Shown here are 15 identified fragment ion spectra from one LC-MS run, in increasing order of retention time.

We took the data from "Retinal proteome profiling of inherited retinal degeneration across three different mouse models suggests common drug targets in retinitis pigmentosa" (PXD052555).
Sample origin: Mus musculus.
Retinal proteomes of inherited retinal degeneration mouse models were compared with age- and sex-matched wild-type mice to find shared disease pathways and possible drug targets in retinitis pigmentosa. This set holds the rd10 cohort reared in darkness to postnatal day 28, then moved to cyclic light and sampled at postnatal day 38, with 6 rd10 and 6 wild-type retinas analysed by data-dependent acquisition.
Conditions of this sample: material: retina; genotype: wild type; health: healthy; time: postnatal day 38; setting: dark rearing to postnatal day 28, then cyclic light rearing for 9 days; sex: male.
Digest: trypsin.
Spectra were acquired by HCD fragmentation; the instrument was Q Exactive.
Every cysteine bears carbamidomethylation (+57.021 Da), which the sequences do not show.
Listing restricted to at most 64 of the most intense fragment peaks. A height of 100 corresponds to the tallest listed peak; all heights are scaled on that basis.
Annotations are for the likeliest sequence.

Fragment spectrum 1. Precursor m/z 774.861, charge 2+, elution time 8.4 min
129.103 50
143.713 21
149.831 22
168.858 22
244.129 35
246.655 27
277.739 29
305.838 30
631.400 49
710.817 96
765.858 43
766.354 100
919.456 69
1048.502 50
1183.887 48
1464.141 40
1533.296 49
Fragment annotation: 919.456: y8, 1048.502: y9, 710.817: y12^2+, 244.129: b2, 129.103: y1-H2O, 765.858: precursor-H2O^2+, 766.354: precursor-NH3^2+
Likeliest peptide: KDEQEGETEAERK
How sure: 0.90
Lower-ranked matches: -
Calculated monoisotopic mass: 1547.7063 Da
Observed mass: 1547.707 Da

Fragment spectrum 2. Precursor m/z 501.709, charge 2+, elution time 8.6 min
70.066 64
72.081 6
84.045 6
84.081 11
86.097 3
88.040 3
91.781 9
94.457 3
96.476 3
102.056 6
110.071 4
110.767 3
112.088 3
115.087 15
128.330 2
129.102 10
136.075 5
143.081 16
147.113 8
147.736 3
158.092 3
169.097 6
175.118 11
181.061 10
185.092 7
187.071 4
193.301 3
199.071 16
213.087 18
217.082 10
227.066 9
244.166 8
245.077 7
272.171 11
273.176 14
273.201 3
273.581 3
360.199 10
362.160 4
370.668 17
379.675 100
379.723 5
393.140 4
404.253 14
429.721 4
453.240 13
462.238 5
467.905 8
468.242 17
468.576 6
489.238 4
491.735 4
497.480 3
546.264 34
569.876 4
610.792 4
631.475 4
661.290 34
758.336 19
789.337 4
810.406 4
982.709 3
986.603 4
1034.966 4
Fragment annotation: 175.118: y1, 360.199: y3, 489.238: y4, 546.264: y5, 661.290: y6, 758.336: y7, 379.675: y7^2+, 245.077: b2, 158.092: y1-NH3, 370.668: y7-H2O^2+, 227.066: b2-H2O, 102.056: a1, 217.082: a2, 185.092: int. DP-CO, 187.071: int. GE, 213.087: int. DP, 70.066: imm P, 84.045: imm E-H2O, 88.040: imm D, 112.088: imm R-NH3
Likeliest peptide: EDPDGENAR
How sure: 0.99
Lower-ranked matches: -
Calculated monoisotopic mass: 1001.4050 Da
Observed mass: 1001.403 Da

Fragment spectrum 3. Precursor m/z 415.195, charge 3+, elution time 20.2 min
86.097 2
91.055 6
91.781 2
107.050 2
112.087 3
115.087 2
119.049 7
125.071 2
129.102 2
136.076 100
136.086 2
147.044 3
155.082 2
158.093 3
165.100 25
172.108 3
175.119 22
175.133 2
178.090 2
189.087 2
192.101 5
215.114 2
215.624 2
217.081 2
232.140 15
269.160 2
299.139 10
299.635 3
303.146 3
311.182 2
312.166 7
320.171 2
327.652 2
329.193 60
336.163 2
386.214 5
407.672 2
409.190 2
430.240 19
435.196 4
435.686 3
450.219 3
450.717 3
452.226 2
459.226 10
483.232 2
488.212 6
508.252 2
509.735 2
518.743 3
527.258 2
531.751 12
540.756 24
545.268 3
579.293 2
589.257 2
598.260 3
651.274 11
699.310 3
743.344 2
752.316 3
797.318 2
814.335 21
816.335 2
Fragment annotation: 175.119: y1, 232.140: y2, 329.193: y3, 165.100: y3^2+, 430.240: y4, 215.624: y4^2+, 545.268: y5, 459.226: y8^2+, 540.756: y9^2+, 483.232: b3, 598.260: b4, 299.635: b4^2+, 699.310: b5, 814.335: b6, 407.672: b6^2+, 158.093: y1-NH3, 215.114: y2-NH3, 311.182: y3-H2O, 312.166: y3-NH3, 527.258: y5-H2O, 450.219: y8-H2O^2+, 531.751: y9-H2O^2+, 797.318: b6-NH3, 299.139: a2, 409.190: precursor-H2O^3+, 155.082: int. PG, 189.087: int. DT-CO, 217.081: int. DT, 320.171: int. YR, 435.196: int. YRD, 488.212: int. RDTD, 112.087: imm R-NH3, 136.076: imm Y, 450.717: y8-H2O^2+ isotope
Likeliest peptide: YYRDTDTPGR
How sure: 0.99
Lower-ranked matches: -
Calculated monoisotopic mass: 1242.5629 Da
Observed mass: 1242.563 Da

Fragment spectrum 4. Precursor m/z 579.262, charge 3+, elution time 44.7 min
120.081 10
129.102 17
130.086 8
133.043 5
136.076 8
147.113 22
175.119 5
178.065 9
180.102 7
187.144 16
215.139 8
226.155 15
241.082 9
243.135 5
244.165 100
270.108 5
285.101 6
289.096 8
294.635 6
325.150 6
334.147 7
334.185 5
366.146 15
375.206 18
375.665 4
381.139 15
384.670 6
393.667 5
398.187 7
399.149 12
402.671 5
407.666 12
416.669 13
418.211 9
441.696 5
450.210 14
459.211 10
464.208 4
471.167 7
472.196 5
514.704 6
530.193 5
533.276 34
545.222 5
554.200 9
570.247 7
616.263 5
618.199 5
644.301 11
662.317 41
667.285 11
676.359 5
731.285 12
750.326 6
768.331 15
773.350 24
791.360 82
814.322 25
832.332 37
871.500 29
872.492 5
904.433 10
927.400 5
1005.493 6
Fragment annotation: 147.113: y1, 244.165: y2, 375.206: y3, 533.276: y5, 662.317: y6, 791.360: y7, 1005.493: y9, 398.187: b3, 545.222: b4, 616.263: b5, 731.285: b6, 366.146: b6^2+, 832.332: b7, 416.669: b7^2+, 129.102: y1-H2O, 130.086: y1-NH3, 226.155: y2-H2O, 644.301: y6-H2O, 773.350: y7-H2O, 334.185: b3-CH4SO, 667.285: b6-CH4SO, 768.331: b7-CH4SO, 814.322: b7-H2O, 407.666: b7-H2O^2+, 927.400: b8-H2O, 464.208: b8-H2O^2+, 187.144: int. TI-CO, 215.139: int. TI, 243.135: int. IE, 285.101: int. M[Oxidation]H, 459.211: int. DTIE, 471.167: int. HM[Oxidation]AD
Likeliest peptide: LM[Oxidation]HM[Oxidation]ADTIEEGTMPK
How sure: 0.99
Lower-ranked matches: -
Calculated monoisotopic mass: 1734.7627 Da
Observed mass: 1734.764 Da

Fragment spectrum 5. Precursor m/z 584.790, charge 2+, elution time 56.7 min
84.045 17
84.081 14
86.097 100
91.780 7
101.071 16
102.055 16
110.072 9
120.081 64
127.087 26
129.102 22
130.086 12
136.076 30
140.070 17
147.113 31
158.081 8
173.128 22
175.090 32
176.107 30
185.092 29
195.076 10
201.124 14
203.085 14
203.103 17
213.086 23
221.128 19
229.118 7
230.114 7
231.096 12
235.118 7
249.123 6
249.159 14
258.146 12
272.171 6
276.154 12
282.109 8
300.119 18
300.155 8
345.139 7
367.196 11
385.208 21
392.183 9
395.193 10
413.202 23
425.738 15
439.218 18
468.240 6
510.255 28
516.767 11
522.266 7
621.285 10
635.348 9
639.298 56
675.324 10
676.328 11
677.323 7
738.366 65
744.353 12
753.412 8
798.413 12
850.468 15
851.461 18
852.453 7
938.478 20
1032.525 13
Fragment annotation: 147.113: y1, 276.154: y2, 439.218: y3, 510.255: y4, 639.298: y5, 738.366: y6, 938.478: y8, 231.096: b2, 129.102: y1-H2O, 130.086: y1-NH3, 258.146: y2-H2O, 621.285: y5-H2O, 213.086: b2-H2O, 300.119: b3-H2O, 413.202: b4-H2O, 102.055: a1, 203.103: a2, 173.128: int. SL-CO, 201.124: int. SL, 229.118: int. VE, 300.155: int. VEA, 84.045: imm E-H2O, 84.081: imm K-NH3, 86.097: imm L/I, 136.076: imm Y
Likeliest peptide: ETSLVEAYEK
How sure: 0.99
Lower-ranked matches: -
Calculated monoisotopic mass: 1167.5659 Da
Observed mass: 1167.565 Da
Looks chimeric with: FTQDTQPHYIYSPR, 3+, precursor 584.95. Ions: 249.123: b2, 272.171: y2, 522.266: y4, 635.348: y5, 798.413: y6, 1032.525: y8

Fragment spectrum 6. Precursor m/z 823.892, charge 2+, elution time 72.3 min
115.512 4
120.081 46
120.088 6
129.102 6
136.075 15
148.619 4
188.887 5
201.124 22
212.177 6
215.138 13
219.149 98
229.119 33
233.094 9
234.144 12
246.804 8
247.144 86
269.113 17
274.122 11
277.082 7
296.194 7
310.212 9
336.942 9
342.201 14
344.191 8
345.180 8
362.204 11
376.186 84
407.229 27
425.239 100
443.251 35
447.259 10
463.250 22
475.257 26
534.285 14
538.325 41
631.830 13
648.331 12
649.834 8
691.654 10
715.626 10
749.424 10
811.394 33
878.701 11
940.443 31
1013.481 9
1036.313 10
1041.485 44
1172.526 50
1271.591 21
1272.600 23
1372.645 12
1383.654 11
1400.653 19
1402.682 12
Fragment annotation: 234.144: y2, 362.204: y3, 463.250: y4, 534.285: y5, 648.331: y6, 811.394: y7, 940.443: y8, 1041.485: y9, 1172.526: y10, 1271.591: y11, 247.144: b2, 376.186: b3, 475.257: b4, 129.102: y1-H2O, 344.191: y3-H2O, 345.180: y3-NH3, 219.149: a2, 447.259: a4, 201.124: int. VE-CO, 229.119: int. VE, 233.094: int. MT, 120.081: imm F, 136.075: imm Y, 1272.600: y11 isotope
Likeliest peptide: FVEVMTEYNATQSK
How sure: 0.99
Lower-ranked matches: -
Calculated monoisotopic mass: 1645.7658 Da
Observed mass: 1645.769 Da

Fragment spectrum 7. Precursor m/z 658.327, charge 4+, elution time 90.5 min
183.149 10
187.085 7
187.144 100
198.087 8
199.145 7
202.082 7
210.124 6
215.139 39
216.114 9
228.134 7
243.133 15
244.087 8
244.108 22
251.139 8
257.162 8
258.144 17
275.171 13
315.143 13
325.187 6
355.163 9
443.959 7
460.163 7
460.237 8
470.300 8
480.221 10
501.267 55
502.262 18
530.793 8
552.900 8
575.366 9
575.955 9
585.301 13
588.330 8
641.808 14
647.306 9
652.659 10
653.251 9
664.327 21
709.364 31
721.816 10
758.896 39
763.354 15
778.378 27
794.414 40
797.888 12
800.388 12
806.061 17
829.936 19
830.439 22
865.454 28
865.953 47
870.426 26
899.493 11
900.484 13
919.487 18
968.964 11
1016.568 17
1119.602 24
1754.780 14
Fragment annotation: 275.171: y2, 501.267: y4, 251.139: y4^2+, 664.327: y5, 778.378: y6, 968.964: y16^2+, 763.354: y19^3+, 806.061: y21^3+, 215.139: b2, 870.426: b16^2+, 257.162: y2-H2O, 258.144: y2-NH3, 647.306: y5-NH3, 325.187: b4-H2O, 187.144: a2, 355.163: int. PEQ
Likeliest peptide: TLAGDVHIVRGDFDENLNYPEQK
How sure: 0.90
Lower-ranked matches: -
Calculated monoisotopic mass: 2629.2772 Da
Observed mass: 2629.279 Da

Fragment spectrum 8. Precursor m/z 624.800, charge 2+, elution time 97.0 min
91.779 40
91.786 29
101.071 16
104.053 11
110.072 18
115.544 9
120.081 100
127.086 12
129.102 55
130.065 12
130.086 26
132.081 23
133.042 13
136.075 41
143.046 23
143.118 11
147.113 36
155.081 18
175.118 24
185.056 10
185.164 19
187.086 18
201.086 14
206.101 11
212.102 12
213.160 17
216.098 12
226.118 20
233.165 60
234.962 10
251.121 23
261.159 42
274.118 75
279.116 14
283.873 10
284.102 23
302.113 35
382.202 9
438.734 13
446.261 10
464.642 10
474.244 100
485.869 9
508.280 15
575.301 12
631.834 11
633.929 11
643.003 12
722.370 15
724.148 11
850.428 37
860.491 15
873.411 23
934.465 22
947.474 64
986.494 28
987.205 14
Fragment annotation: 147.113: y1, 446.261: y4, 575.301: y5, 722.370: y6, 850.428: y8, 947.474: y9, 474.244: y9^2+, 302.113: b2, 129.102: y1-H2O, 130.086: y1-NH3, 284.102: b2-H2O, 274.118: a2, 226.118: int. PGA, 120.081: imm F
Likeliest peptide: DWPGAFEEGLK
How sure: 0.99
Lower-ranked matches: -
Calculated monoisotopic mass: 1247.5823 Da
Observed mass: 1247.585 Da

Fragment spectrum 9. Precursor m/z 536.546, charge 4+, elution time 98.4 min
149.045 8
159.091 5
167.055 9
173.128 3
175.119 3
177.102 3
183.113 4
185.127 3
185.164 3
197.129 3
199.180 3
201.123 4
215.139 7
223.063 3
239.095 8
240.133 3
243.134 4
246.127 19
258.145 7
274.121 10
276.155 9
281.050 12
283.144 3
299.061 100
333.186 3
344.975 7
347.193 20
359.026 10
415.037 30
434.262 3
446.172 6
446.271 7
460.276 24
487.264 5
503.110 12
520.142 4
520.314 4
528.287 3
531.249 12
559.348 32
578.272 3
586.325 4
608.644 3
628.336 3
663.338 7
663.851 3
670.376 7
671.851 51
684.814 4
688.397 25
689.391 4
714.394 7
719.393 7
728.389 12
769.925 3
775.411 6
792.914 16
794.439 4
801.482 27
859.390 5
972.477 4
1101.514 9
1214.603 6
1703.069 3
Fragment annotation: 276.155: y2, 347.193: y3, 460.276: y4, 559.348: y5, 688.397: y6, 801.482: y7, 487.264: y9^2+, 671.851: b12^2+, 728.389: b13^2+, 792.914: b14^2+, 258.145: y2-H2O, 670.376: y6-H2O, 663.338: b12-NH3^2+, 719.393: b13-H2O^2+
Likeliest peptide: KLELSENRISGDLEVLAEK
How sure: 0.90
Lower-ranked matches: -
Calculated monoisotopic mass: 2142.1532 Da
Observed mass: 2142.155 Da

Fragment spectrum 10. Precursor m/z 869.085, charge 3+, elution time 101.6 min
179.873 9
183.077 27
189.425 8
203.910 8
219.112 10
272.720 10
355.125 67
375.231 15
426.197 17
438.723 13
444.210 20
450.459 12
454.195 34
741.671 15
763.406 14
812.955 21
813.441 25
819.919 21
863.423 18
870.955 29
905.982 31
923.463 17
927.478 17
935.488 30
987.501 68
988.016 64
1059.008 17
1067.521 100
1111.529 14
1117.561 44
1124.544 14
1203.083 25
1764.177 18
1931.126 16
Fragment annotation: 763.406: y13^2+, 812.955: y14^2+, 905.982: y16^2+, 987.501: y17^2+, 1067.521: y18^2+, 1203.083: y21^2+, 1059.008: y18-NH3^2+, 183.077: b2-H2O, 355.125: b4-H2O, 454.195: b5-H2O, 863.423: precursor-NH3^3+
Likeliest peptide: EAGDVCYADVYRDGTGVVEFVRK
How sure: 0.90
Lower-ranked matches: -
Calculated monoisotopic mass: 2604.2279 Da
Observed mass: 2604.233 Da

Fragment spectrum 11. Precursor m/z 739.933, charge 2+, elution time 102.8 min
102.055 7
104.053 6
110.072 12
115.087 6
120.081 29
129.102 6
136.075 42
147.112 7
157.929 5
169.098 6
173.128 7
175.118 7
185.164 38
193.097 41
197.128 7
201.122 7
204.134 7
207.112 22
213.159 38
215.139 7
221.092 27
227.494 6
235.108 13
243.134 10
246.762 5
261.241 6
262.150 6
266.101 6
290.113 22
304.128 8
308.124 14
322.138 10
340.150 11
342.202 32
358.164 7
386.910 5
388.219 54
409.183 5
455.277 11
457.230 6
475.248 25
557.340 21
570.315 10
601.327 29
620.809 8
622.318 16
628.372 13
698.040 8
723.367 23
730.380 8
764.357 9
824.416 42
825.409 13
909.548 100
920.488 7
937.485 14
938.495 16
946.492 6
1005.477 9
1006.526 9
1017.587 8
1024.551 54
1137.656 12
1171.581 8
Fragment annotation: 175.118: y1, 262.150: y2, 557.340: y5, 628.372: y6, 909.548: y9, 455.277: y9^2+, 1137.656: y11, 213.159: b2, 342.202: b3, 570.315: b5, 185.164: a2, 102.055: imm E
Likeliest peptide: VLELDPALAPVVSR
How sure: 0.98
Lower-ranked matches: -
Calculated monoisotopic mass: 1477.8504 Da
Observed mass: 1477.851 Da
Looks chimeric with: GYSFSLTTFSPSGK, 2+, precursor 739.86. Ions: 147.112: y1, 204.134: y2, 221.092: b2, 308.124: b3, 388.219: y4, 475.248: y5, 622.318: y6, 723.367: y7, 824.416: y8

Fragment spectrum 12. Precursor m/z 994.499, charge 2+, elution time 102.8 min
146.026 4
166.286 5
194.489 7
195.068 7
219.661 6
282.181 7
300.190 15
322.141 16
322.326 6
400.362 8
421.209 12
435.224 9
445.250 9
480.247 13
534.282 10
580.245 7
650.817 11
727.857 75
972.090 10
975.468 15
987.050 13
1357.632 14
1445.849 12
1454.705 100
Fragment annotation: 975.468: y8, 650.817: y11^2+, 1357.632: y12, 1454.705: y13, 727.857: y13^2+, 300.190: b3, 534.282: b5, 282.181: b3-H2O, 445.250: b4-H2O, 322.141: int. SYA, 435.224: int. LSYA
Likeliest peptide: VLSYAPGPLDNDMQQLAR
How sure: 0.90
Lower-ranked matches: -
Calculated monoisotopic mass: 1986.9833 Da
Observed mass: 1986.983 Da

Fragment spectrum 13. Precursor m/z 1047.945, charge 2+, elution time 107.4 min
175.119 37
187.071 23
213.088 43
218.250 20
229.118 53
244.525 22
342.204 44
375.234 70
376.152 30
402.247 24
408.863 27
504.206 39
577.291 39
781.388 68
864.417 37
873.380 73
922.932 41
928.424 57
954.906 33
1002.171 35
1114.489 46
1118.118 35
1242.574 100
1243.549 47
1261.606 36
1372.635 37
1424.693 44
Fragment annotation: 175.119: y1, 375.234: y3, 577.291: y5, 781.388: y7, 928.424: y8, 1114.489: y9, 1242.574: y10, 873.380: y14^2+, 954.906: y15^2+, 187.071: b2, 864.417: y8-CH4SO, 213.088: int. PD, 376.152: int. YPD, 504.206: int. PDYQ
Likeliest peptide: GEYPDYQQWM[Oxidation]GFSDSIR
How sure: 0.99
Lower-ranked matches: -
Calculated monoisotopic mass: 2093.8789 Da
Observed mass: 2093.875 Da

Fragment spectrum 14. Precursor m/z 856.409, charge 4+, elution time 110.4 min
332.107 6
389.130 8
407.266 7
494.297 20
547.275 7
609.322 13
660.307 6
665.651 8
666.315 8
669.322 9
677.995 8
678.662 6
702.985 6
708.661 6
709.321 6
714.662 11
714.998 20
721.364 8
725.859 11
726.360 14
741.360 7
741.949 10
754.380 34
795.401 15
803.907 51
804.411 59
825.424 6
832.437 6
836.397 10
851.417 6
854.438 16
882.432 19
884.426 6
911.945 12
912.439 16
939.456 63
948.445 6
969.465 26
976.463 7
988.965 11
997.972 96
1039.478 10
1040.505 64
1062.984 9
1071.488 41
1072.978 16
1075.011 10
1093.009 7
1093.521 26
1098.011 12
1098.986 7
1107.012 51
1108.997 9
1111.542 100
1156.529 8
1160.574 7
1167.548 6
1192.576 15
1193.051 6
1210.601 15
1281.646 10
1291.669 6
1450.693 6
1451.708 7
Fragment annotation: 407.266: y3, 494.297: y4, 609.322: y5, 795.401: y6, 882.432: y7, 939.456: y8, 1040.505: y9, 1111.542: y10, 1210.601: y11, 1281.646: y12, 721.364: b8, 669.322: b13^2+, 725.859: b14^2+, 754.380: b15^2+, 803.907: b16^2+, 854.438: b17^2+, 911.945: b18^2+, 969.465: b19^2+, 997.972: b20^2+, 665.651: b20^3+, 1071.488: b21^2+, 714.662: b21^3+, 1107.012: b22^2+, 1156.529: b23^2+, 1093.521: y10-H2O, 547.275: y10-H2O^2+, 1160.574: b12-NH3, 660.307: b13-H2O^2+, 988.965: b20-H2O^2+, 1062.984: b21-NH3^2+, 1098.011: b22-H2O^2+, 332.107: int. TDD, 389.130: int. TDDG, 714.998: b21^3+ isotope, 726.360: b14^2+ isotope, 804.411: b16^2+ isotope, 912.439: b18^2+ isotope
Likeliest peptide: AGVLAGHDNRVSCLGVTDDGM[Oxidation]AVATGSWDSFLK
How sure: 0.99
Lower-ranked matches: -
Calculated monoisotopic mass: 3421.6031 Da
Observed mass: 3421.607 Da

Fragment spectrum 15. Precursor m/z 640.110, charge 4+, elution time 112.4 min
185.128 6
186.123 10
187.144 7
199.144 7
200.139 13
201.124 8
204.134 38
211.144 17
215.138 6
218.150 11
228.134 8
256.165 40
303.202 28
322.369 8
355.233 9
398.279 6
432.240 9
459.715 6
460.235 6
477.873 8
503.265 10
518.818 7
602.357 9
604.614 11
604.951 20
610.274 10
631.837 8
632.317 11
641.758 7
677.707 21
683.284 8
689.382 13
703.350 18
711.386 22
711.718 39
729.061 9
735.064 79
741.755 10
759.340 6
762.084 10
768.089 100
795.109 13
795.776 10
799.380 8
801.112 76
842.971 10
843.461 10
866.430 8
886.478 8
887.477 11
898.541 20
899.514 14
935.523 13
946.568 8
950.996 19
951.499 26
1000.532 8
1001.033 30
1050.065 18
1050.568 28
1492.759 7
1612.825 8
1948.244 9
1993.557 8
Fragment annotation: 204.134: y2, 303.202: y3, 432.240: y4, 689.382: y7, 677.707: y20^3+, 711.386: y21^3+, 735.064: y22^3+, 768.089: y23^3+, 801.112: y24^3+, 256.165: b3, 355.233: b4, 186.123: y2-H2O, 843.461: y17-NH3^2+, 185.128: int. IA, 187.144: int. TL-CO, 199.144: int. VV, 201.124: int. TV, 215.138: int. TL, 711.718: y21^3+ isotope
Likeliest peptide: GVVVATGDRTVMGRIATLASGLEVGK
How sure: 0.90
Lower-ranked matches: -
Calculated monoisotopic mass: 2556.4058 Da
Observed mass: 2556.411 Da